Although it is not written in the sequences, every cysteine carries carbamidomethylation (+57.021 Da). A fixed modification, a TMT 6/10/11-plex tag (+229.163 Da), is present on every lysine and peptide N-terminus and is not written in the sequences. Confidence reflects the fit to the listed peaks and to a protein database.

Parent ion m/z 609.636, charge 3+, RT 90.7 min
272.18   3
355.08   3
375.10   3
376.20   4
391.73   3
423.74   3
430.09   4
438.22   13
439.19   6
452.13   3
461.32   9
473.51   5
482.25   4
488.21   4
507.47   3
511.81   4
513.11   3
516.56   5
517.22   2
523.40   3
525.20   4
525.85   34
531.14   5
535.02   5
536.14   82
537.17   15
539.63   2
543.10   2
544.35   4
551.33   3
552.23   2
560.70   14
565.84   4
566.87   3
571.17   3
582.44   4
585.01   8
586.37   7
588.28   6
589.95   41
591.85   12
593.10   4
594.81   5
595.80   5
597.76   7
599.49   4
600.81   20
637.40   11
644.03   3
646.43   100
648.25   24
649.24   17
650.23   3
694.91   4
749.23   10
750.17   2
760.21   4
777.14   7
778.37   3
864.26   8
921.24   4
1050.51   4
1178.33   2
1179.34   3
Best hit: ASFITDGEQLPS[Phospho]PR
Match probability: 99%
Also possible: nothing close
Mods: phosphorylation on S12; Calculated monoisotopic mass: 1825.8814 Da; Share of listed intensity explained: 66%; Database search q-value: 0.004; From protein: Alpha-methylacyl-CoA racemase (Amacr, O09174); Location: 312-325; Stretches of unproven order: A1-F3, P11-R14
Assignments: y4 at 536.14 | y6 at 777.14 | y8 2+ at 482.25 | y9 2+ at 539.63 | y10 at 1179.34 | b3 at 535.02 | b4 at 648.25 | b5 at 749.23 | b6 at 864.26 | b7 at 921.24 | b7 2+ at 461.32 | b8 at 1050.51 | b8 2+ at 525.85 | b9 at 1178.33 | b10 2+ at 646.43 | y4-H3PO4 at 438.22 | y6-NH3 at 760.21 | y11-H3PO4 2+ at 597.76 | b10-H2O 2+ at 637.40 | b9 2+ or y10 2+ at 589.95 | y4 isotope at 537.17 | b5 isotope at 750.17

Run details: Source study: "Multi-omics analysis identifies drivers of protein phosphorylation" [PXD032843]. The origin of the sample is Mus musculus. The study asks which genetic factors drive protein phosphorylation across genetically diverse mice. Heart, kidney and liver from one male and one female mouse of each of 58 Collaborative Cross strains were profiled for proteins, phosphopeptides and transcripts. Phosphorylation QTL were mapped and mediation analysis identified kinases and other regulators. Each run is a TMT multiplex of many mice. The sample: strain: Collaborative Cross strains (mixed in multiplex); material: liver; treatment: fasted 6 hours; extract: Fe-NTA phosphopeptide enrichment; multiplexed samples: male and female mice of 58 Collaborative Cross strains plus pooled reference. Proteolysis: trypsin. Fragmentation mode: CID. Fragments were measured at unit resolution, so match them within 0.5 m/z.